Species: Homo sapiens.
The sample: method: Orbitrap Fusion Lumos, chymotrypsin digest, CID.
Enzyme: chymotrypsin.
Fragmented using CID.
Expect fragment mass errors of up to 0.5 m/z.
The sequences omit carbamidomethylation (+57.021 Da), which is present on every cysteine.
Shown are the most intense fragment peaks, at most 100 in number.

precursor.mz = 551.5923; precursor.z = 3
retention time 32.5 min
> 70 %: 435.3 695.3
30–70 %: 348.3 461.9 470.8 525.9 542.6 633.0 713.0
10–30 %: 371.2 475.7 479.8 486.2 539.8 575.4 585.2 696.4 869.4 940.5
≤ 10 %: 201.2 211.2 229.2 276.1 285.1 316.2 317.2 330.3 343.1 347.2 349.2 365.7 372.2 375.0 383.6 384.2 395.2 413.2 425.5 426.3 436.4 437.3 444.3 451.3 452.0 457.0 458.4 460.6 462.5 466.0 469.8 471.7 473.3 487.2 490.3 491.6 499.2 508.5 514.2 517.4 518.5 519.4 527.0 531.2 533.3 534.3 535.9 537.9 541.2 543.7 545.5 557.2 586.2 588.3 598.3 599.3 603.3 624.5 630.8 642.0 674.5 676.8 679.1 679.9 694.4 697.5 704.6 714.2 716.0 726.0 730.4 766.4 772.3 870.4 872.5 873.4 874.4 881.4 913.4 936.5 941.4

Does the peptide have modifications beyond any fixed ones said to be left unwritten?
No reportable modification.

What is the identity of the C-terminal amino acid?
The residue is tryptophan (W).

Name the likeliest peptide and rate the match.
EVCDVQRAPGQAHW
ID confidence: 99%

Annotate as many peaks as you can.
y_5: 598.3
y_6: 695.3
y_6^2: 348.3
y_7: 766.4
y_8^2: 461.9
y_9^2: 525.9
y_10^2: 575.4
y_11^2: 633.0
y_12^2: 713.0
y_12^3: 475.7
b_2: 229.2
b_7^2: 444.3
b_8^2: 479.8
b_3-H2O: 371.2
b_4-H2O: 486.2
b_5-H2O: 585.2
b_7-H2O: 869.4
b_7-H2O^2: 435.3
b_8-H2O: 940.5
b_8-H2O^2: 470.8
a_2: 201.2
b_3-H2O+i: 372.2
b_4-H2O+i: 487.2
b_5-H2O+i: 586.2
y_5+i: 599.3
y_6+i: 696.4
b_8-H2O+i: 941.4

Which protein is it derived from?
Ephrin type-B receptor 4 (EPHB4, P54760), residues 59 to 72.

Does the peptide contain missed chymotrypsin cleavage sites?
It has none.

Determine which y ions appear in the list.
y5, y6, y7, y8, y9, y10, y11 and y12.

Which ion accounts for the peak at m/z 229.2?
Peak at m/z 229.2, assigned b_2: the first 2 residues (EV), charge 1+.